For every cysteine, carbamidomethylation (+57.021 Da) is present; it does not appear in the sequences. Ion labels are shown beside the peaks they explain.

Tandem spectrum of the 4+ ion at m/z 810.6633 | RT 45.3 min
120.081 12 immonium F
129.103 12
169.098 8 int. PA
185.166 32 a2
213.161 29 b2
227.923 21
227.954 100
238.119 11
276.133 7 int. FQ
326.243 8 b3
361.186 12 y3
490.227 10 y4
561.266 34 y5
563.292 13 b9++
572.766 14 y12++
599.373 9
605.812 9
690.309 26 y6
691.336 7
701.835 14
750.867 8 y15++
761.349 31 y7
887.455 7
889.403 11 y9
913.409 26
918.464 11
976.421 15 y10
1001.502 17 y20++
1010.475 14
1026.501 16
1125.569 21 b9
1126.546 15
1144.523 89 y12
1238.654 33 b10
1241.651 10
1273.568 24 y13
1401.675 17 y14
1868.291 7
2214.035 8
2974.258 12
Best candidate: VLIFQEEHEIPASVFVKEPASGAAEAEGER (99%)
Elemental formula: C144H223N37O48
Monoisotopic mass: 3238.6146 Da
Cleavages seen: 15 of 29
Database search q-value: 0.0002
Precursor neutral mass: 3238.624 Da

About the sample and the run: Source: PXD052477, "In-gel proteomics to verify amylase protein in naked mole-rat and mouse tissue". Species in the dataset: Mus musculus and Heterocephalus glaber. Digested with trypsin. Instrument: Orbitrap Exploris 480; fragmentation: HCD.